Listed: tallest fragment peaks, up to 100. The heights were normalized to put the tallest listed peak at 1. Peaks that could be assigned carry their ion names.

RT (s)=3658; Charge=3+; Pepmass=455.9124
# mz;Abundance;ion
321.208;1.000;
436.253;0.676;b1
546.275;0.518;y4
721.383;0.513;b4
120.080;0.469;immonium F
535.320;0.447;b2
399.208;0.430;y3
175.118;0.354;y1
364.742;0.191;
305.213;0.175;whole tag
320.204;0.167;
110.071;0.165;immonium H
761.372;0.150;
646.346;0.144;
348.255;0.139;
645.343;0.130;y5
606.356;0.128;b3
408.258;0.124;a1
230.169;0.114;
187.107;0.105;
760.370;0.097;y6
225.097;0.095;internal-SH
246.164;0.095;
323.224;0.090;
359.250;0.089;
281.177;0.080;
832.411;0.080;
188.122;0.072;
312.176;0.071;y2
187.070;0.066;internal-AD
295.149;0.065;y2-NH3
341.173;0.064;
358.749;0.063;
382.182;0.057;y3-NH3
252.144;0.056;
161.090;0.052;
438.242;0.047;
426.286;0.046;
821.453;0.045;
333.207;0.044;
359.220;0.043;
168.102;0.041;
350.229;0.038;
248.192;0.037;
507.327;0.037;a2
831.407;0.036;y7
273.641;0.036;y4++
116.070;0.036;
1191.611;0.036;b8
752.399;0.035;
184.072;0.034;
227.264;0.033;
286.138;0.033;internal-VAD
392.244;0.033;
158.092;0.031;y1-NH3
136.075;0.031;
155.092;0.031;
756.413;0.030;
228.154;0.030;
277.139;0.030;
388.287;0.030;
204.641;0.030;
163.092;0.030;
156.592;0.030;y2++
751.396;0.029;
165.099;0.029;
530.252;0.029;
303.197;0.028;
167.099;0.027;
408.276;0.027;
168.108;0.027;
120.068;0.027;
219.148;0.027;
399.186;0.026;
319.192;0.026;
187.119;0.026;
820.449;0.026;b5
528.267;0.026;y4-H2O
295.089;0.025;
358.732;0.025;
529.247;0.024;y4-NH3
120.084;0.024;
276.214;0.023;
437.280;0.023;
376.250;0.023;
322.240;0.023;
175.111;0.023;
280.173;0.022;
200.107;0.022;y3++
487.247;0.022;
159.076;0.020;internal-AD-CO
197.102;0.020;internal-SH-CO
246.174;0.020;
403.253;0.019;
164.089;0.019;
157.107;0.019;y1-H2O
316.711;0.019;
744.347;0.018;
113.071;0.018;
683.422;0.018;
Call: [TMTpro]-MVADVFSHR
Confidence: 0.99
Modified residues: a TMTpro tag on the N-terminus
Chemical formula: C54[13C]7H97N15[15N]2O16S
Theoretical neutral mass: 1364.7195 Da
Backbone bonds with an ion: 8 of 8
Peptide ends: one end was not made by the enzyme
Order not fixed by the main ion series: none

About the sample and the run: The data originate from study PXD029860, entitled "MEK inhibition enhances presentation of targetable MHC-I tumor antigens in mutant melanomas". The sample is from Homo sapiens. The study asks how MEK inhibition changes the repertoire of MHC-I-presented peptides in NRAS or BRAF mutant melanoma cell lines. Quantitative immunopeptidomics, with ubiquitination and protein expression profiling, compared MEK inhibitor-treated cells with controls to find upregulated tumor antigens that can then be targeted with pMHC-specific T cell engagers and antibody drug conjugates. Recorded for this sample: strain: SK-MEL-28; material: melanoma cells. The protease used was trypsin. Instrument = Orbitrap Exploris 480; fragmentation = HCD.